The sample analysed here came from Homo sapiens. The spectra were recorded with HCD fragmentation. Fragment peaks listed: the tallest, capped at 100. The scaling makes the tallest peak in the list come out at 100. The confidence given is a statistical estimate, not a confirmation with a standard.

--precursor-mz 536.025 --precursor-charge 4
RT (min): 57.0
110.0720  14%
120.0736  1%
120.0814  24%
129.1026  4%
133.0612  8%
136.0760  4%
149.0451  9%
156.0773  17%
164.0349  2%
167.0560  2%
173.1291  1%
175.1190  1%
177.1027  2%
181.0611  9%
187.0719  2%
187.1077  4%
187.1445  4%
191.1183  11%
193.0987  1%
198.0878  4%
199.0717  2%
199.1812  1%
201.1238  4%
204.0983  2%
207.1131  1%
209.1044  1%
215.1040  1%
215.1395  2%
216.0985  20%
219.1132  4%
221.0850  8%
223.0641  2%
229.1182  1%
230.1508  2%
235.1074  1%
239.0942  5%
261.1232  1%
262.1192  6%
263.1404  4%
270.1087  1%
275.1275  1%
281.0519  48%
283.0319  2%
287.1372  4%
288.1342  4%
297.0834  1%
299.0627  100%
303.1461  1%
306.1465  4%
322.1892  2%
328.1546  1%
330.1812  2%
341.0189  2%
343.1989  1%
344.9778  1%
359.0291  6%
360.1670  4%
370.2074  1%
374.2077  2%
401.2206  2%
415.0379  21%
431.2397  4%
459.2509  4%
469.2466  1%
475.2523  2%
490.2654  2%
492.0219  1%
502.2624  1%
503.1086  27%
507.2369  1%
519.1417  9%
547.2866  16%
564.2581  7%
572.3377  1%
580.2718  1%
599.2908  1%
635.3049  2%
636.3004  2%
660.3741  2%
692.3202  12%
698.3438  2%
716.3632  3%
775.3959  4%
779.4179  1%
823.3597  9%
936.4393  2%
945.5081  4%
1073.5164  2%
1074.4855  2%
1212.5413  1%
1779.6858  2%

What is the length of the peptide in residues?
20 amino acid residues.

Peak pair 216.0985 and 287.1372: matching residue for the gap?
Peak-to-peak difference 71.0387; matches alanine (A), residue mass 71.0371.

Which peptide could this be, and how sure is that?
* SQAFSLILAHHIMGAGFGFH: near certain

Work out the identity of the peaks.
110.0720 immonium H; 120.0814 immonium F; 156.0773 y1; 198.0878 b2-H2O; 199.0717 b2-NH3; 216.0985 b2; 262.1192 int. GFG; 270.1087 b3-NH3; 287.1372 b3; 288.1342 int. AFS-H2O; 303.1461 y2; 306.1465 int. AFS; 322.1892 int. LAH; 360.1670 y3; 459.2509 int. LAHH; 507.2369 y4; 564.2581 y5; 635.3049 y6; 692.3202 y7; 823.3597 y8; 936.4393 y9; 1073.5164 y10

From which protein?
Toll-like receptor 5 (TLR5, O60602), residues 253 to 272.

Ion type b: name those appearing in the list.
b2 and b3.

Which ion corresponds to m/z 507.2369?
Ion y4 is the peak at m/z 507.2369: the last 4 residues (FGFH), charge 1+.

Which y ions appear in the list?
y1, y2, y3, y4, y5, y6, y7, y8, y9 and y10.